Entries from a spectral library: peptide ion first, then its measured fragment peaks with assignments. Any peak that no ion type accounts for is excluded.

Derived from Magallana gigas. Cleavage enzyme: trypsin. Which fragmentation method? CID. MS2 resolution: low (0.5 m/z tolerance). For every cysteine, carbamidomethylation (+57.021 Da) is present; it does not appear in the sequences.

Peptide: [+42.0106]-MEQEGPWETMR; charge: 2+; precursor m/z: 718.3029
1243.40[43] b10-H2O
1130.40[57] b9
1029.32[152] b8
1005.42[128] y8
900.30[105] b7
876.41[999] y7
872.37[31] a7
858.46[38] y7-H2O
819.43[232] y6
709.17[497] prec-H2O^2
631.80[183] y10^2
622.99[115] y10-H2O^2
617.27[88] b5
567.28[108] y9^2
560.17[272] b4
536.20[114] y4
431.27[39] b3
407.26[120] y3
Confidence: 99%

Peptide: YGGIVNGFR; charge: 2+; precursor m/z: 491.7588
820.40[35] y8 isotope
819.39[76] y8
763.39[79] y7 isotope
762.39[197] y7
706.33[29] y6 isotope
705.36[79] y6
604.38[31] b6
593.29[271] y5 isotope
592.26[999] y5
587.28[34] b6-NH3
575.35[31] y5-NH3
477.24[19] y4-NH3 isotope
476.25[97] y4-NH3
462.26[136] a5
392.20[45] b4 isotope
391.24[305] b4
380.30[14] y3 isotope
379.24[92] y3
363.23[471] a4
322.27[22] y2
278.17[129] b3
221.09[89] b2
Confidence: 99%

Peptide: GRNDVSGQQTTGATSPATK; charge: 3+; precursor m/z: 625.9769
934.49[207] y10
833.38[490] y9
814.31[225] b8
733.44[291] y8 isotope
732.42[999] y8
687.64[431] b14^2
675.43[268] y7
607.27[779] y18^3
604.47[565] y6
572.89[988] b11^2
542.29[197] b5
522.16[394] b10^2
513.47[365] b10-H2O^2
503.27[384] y5
416.33[304] y4
Confidence: 99%